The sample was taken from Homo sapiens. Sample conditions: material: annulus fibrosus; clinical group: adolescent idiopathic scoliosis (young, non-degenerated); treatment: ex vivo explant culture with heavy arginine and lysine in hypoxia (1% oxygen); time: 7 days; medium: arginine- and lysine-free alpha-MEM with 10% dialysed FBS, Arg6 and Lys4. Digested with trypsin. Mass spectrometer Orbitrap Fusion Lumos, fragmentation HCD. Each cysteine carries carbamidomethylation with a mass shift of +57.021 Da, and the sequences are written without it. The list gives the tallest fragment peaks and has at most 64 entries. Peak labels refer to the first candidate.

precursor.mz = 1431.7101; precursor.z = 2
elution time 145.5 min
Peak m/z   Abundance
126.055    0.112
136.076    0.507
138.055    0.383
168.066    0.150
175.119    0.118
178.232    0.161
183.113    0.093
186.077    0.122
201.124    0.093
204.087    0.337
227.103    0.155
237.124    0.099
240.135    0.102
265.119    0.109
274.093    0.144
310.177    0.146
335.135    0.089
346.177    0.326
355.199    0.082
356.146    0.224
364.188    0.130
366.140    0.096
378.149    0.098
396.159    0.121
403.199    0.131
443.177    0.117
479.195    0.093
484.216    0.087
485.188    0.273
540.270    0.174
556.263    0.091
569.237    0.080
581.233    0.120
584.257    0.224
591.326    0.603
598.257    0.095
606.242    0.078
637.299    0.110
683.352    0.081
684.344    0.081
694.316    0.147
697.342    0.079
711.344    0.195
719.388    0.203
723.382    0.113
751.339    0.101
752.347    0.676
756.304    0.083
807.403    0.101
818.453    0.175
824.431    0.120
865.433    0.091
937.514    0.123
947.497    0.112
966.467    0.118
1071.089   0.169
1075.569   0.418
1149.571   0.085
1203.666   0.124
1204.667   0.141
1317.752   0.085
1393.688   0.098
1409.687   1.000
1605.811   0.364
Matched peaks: 175.119: y1, 591.326: y5, 719.388: y6, 818.453: y7, 947.497: y8, 1149.571: y9, 1409.687: y11, 1605.811: y13, 569.237: b5, 751.339: b7-18, 335.135: int YNG, 136.076: immonium Y
Match: AYYNGISLFNNPVPYW(ox)EVQPATFR (prob. 35%)